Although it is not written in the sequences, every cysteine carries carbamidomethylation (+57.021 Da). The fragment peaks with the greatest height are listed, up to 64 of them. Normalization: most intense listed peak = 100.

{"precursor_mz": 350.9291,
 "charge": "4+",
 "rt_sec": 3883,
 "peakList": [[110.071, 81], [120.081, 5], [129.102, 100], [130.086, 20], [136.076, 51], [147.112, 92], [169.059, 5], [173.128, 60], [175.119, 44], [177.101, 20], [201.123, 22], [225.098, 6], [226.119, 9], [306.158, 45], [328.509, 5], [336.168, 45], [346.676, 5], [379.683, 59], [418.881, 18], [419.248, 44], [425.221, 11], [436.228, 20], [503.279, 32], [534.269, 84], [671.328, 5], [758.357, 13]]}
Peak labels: 110.071: Imm-H, 169.059: b2-NH3, 173.128: internal LS-CO, 175.119: y1, 201.123: internal LS, 225.098: internal SH, 306.158: y2, 336.168: y5++, 346.676: precursor-NH3++++, 379.683: y6++, 436.228: y7++, 534.269: y4, 671.328: y5, 758.357: y6
Putative IDs:
1) QGTDKLSHDLMR | firm
Modified residues: none | Chemical formula: C57H97N19O20S | Calculated monoisotopic mass: 1399.6878 Da | Share of listed intensity explained: 55% | Backbone bonds with an ion: 6 of 11 | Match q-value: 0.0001 | Protein's organism: Pseudomonas putida | Neutral mass: 1399.687 Da | Order not fixed by the main ion series: Q1-K5, D9-L10

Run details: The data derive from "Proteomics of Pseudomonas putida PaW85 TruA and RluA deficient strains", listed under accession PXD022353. Derived from Pseudomonas putida KT2440. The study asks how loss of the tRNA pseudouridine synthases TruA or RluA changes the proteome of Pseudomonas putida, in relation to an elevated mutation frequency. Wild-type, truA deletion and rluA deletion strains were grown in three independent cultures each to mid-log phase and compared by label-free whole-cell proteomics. The sample: strain: PaW85 (KT2440 isogenic); material: whole cells; genotype: truA deletion; medium: M9 glucose + casamino acids; time: mid-log phase. Proteins were digested with trypsin. Instrument: LTQ Orbitrap XL.